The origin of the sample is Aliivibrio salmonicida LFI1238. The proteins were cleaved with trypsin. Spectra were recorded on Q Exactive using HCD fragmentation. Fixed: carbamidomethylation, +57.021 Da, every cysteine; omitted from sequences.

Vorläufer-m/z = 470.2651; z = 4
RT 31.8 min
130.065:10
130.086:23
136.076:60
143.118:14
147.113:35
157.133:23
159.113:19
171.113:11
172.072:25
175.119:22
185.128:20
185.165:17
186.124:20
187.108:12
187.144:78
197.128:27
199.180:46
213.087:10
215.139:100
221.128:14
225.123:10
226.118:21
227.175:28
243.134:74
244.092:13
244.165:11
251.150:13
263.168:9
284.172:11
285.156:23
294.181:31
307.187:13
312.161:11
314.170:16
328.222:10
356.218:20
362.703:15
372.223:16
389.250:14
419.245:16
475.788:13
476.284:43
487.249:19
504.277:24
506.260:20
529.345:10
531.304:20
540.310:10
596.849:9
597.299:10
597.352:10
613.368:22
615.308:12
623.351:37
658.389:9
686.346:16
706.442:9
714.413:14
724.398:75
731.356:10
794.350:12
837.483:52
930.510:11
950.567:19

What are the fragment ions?
mz,ion
147.113,y1
389.250,y3
476.284,y4
623.351,y5
724.398,y6
362.703,y6++
837.483,y7
419.245,y7++
950.567,y8
475.788,y8++
540.310,y9++
596.849,y10++
186.124,b2
372.223,b4
487.249,b5
615.308,b6
686.346,b7
130.086,y1-NH3
531.304,y9-H2O++
597.299,b6-H2O
314.170,ALE internal
328.222,ILT internal
356.218,LEI internal
597.352,y10++ isotope

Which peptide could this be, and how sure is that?
  GKSVDQALEILTFSNKK [confident, 99%]

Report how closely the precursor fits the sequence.
We calculate m/z 470.2637, so the error is +2.9 ppm.